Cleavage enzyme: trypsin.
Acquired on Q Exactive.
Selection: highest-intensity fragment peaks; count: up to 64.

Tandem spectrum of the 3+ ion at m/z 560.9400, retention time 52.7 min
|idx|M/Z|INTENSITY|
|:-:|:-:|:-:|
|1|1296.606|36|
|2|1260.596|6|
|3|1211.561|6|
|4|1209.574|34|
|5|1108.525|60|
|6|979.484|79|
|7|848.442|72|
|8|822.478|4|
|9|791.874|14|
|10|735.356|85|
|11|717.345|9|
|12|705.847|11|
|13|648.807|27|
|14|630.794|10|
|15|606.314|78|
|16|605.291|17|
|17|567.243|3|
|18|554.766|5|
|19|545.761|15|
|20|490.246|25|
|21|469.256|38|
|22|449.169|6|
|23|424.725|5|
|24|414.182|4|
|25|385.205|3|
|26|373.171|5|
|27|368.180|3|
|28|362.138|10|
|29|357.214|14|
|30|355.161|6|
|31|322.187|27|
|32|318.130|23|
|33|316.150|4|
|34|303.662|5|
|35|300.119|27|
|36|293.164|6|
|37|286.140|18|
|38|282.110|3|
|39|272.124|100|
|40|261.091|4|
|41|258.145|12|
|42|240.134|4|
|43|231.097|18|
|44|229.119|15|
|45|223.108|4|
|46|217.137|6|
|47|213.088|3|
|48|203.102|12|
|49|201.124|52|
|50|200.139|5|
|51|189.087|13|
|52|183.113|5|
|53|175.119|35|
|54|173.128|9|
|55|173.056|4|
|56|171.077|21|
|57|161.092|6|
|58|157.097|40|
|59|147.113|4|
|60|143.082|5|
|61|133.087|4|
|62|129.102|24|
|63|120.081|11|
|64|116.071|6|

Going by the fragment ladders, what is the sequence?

The neutral mass is 1679.798 Da for the 3+ precursor at m/z 560.9400.

y series, read from the C-terminus, starting from water plus a proton (19.018):
y1 175.119: +156.101 = R
y2 322.187: +147.068 = F
y3 469.256: +147.069 = F
y4 606.314: +137.058 = H
y5 735.356: +129.042 = E
y6 848.442: +113.086 = L/I
y7 979.484: +131.042 = M
y8 1108.525: +129.041 = E
y9 1209.574: +101.049 = T
y10 1296.606: +87.032 = S
From the end of the y ladder to the whole peptide (MH+): 384.20 = an unread stretch

Take a proton (1.007) as the start and read the b series from the N-terminus:
b? 157.097: +156.090 = a gap consistent with R, or G + V
b? 272.124: +115.027 = D
b? 385.205: +113.081 = L/I

So far the sequence reads [156.090 Da]DLSTEMLEHFFR, with masses in place of the unread parts. Leu and Ile weigh the same, so both are written L.

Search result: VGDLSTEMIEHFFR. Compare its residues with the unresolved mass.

VG weighs 156.090, for the gap of 156.090.
Whole peptide: calculated 1679.798 Da, measured 1679.798.

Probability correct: 99%
Assigned peaks: 120.081 -> F immonium; 129.102 -> a2+; 157.097 -> b2+; 161.092 -> internal ST-CO; 171.077 -> internal ST-H2O; 173.056 -> internal GD; 173.128 -> internal LS-CO; 175.119 -> y1+; 183.113 -> internal LS-H2O; 189.087 -> internal ST; 201.124 -> internal LS; 203.102 -> internal TE-CO; 213.088 -> internal TE-H2O; 229.119 -> internal DL; 231.097 -> internal TE; 261.091 -> internal EM; 272.124 -> b3+; 286.140 -> internal GDL; 300.119 -> internal STE-H2O; 303.662 -> y4++; 316.150 -> internal DLS; 318.130 -> internal STE; 322.187 -> y2+; 357.214 -> a4+; 362.138 -> internal TEM; 368.180 -> y5++; 373.171 -> internal GDLS; 385.205 -> b4+; 424.725 -> y6++; 449.169 -> internal STEM; 469.256 -> y3+; 490.246 -> y7++; 545.761 -> y8-H2O++; 554.766 -> y8++; 605.291 -> y9++; 606.314 -> y4+; 648.807 -> y10++; 717.345 -> y5-H2O+; 735.356 -> y5+; 848.442 -> y6+; 979.484 -> y7+; 1108.525 -> y8+; 1209.574 -> y9+; 1296.606 -> y10+